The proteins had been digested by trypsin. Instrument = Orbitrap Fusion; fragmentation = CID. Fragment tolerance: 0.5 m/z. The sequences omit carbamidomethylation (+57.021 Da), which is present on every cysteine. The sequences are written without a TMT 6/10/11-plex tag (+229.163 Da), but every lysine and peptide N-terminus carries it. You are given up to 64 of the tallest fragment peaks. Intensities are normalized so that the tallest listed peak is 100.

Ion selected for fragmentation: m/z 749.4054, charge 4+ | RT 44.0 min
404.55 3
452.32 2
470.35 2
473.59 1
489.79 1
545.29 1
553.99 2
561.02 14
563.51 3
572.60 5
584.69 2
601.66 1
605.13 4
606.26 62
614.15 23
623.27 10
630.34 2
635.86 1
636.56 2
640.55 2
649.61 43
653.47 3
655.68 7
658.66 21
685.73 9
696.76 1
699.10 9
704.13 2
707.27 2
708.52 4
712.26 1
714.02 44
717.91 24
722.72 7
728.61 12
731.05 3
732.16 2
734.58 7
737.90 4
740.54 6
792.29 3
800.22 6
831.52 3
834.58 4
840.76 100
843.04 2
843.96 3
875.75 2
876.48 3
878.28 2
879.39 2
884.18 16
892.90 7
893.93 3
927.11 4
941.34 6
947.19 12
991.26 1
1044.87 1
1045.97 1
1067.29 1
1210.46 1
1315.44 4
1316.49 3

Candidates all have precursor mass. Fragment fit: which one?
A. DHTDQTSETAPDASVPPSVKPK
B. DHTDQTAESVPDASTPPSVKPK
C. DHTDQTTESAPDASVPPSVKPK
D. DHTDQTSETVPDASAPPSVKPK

The answer is DHTDQTSETAPDASVPPSVKPK, option A. How many b and y ions match? 25 for A, 10 for B, 23 for C and 13 for D.

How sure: 99%
Fragment annotation:
561.02: y12+++
606.26: y7++
623.27: b9++
658.66: b10++
699.10: y9++
717.91: y17-H2O+++
734.58: y10++
792.29: y11++
840.76: y12++
884.18: b15-H2O++ or y21+++
892.90: b15++
941.34: b16++
1315.44: b10
1316.49: b10 isotope